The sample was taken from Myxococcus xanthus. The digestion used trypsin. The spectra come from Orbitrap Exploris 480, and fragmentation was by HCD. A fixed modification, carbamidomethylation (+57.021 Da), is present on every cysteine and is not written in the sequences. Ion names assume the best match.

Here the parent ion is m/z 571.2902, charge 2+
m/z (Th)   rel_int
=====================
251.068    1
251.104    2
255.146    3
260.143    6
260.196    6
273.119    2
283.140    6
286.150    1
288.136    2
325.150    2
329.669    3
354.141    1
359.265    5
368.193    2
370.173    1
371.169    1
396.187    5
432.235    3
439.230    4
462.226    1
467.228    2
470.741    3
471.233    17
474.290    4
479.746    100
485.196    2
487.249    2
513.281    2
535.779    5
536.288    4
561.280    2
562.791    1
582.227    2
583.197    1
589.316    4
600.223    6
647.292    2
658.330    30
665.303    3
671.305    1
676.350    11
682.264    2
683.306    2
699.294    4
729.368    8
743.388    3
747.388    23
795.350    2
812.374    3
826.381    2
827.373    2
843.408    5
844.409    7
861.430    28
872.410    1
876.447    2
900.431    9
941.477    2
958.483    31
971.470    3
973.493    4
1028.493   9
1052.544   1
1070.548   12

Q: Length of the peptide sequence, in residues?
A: Its length is 11 residues.

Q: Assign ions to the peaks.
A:
mz,ion
432.235,y3 +WAR
561.280,y4 +E
658.330,y5 +P
329.669,y5 2+
729.368,y6 +A
843.408,y7 +N
900.431,y8 +G
971.470,y9 +A
1028.493,y10 +G
826.381,y7-NH3
396.187,b5-NH3
467.228,b6-NH3

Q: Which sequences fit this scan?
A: LGAGNAPEWAR
Est. probability: 99%
Alternatives: -
Probable second peptide in the scan: ALPNASDDVLK, charge 2, m/z 571.81; its peaks: y2 260.196, y3 359.265, y4 474.290, y5 589.316, y6 676.350, y7 747.388, y8 861.430, y9 958.483